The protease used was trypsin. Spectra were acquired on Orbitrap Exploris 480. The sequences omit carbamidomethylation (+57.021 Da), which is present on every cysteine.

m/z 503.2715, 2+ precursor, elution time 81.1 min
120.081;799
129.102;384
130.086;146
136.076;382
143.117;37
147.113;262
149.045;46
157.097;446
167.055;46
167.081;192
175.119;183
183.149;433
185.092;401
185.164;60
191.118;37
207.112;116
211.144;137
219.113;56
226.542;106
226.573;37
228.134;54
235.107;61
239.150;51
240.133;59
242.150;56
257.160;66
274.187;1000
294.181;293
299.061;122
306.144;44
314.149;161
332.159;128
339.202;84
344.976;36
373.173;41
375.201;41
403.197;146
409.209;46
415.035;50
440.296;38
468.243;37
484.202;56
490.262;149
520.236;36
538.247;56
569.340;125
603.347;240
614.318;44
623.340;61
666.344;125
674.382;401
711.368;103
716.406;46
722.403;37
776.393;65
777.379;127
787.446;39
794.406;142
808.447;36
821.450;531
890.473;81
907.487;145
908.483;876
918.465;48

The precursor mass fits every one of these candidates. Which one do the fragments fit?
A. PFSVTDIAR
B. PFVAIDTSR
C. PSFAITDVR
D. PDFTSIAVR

Candidate C, PSFAITDVR. For the b and y ions, the match counts are 4 for A, 2 for B, 10 for C and 3 for D.

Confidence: 99%
Assignments: y_1 (175.119), y_2 (274.187), y_4 (490.262), y_5 (603.347), y_6 (674.382), y_7 (821.450), y_8 (908.483), b_2 (185.092), b_3 (332.159), b_4 (403.197), y_2-NH3 (257.160), y_8-H2O (890.473), b_2-H2O (167.081), b_3-H2O (314.149), a_2 (157.097), a_4 (375.201), int(FA-CO) (191.118), int(SF-CO) (207.112), int(FA) (219.113), int(SF) (235.107), int(SFA) (306.144), imm. F (120.081)